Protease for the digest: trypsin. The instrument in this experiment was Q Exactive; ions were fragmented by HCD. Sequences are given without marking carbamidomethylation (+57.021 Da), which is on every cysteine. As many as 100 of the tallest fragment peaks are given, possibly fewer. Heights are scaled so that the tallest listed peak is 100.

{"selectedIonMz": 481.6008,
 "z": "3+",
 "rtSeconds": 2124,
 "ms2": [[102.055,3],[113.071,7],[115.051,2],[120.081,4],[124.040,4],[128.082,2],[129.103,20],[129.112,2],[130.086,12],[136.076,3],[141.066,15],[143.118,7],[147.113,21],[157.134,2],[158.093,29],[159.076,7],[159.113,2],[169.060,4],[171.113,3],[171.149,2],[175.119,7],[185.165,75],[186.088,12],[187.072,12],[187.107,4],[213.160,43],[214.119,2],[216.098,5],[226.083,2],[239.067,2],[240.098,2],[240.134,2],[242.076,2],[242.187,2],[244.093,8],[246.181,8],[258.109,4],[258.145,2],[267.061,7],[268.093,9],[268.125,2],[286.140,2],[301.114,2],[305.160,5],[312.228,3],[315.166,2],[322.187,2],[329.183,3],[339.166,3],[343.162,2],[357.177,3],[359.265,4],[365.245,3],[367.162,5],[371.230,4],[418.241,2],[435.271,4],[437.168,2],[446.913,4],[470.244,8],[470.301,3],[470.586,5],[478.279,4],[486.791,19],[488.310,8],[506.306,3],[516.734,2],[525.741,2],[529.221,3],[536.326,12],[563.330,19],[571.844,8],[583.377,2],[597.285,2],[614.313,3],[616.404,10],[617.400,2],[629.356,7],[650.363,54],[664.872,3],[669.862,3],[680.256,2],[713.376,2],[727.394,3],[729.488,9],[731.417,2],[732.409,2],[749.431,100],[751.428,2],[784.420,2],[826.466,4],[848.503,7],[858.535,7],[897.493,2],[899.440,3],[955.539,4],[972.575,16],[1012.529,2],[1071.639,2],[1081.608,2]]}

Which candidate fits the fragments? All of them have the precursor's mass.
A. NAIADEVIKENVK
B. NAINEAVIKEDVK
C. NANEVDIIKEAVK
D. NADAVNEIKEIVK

Answer: D

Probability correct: 0.99
Ion assignments: 158.093 a2; 147.113 y1; 129.103 y1-H2O; 563.330 y10-NH3²⁺; 486.791 y8²⁺; 972.575 y8; 186.088 b2; 130.086 y1-NH3; 536.326 y9²⁺; 616.404 y5; 729.488 y6; 488.310 y4; 571.844 y10²⁺; 246.181 y2; 629.356 y11²⁺; 858.535 y7; 478.279 y8-NH3²⁺; 359.265 y3; 169.060 b2-NH3; 371.230 internal EIK; 258.109 internal ADA; 955.539 y8-NH3; 664.872 y12²⁺; 357.177 internal NEI; 339.166 internal NEI-H2O; 365.245 y6²⁺; 102.055 imm(E); 470.301 y4-H2O; 286.140 internal DAV; 1071.639 y9; 343.162 internal VNE; 301.114 b3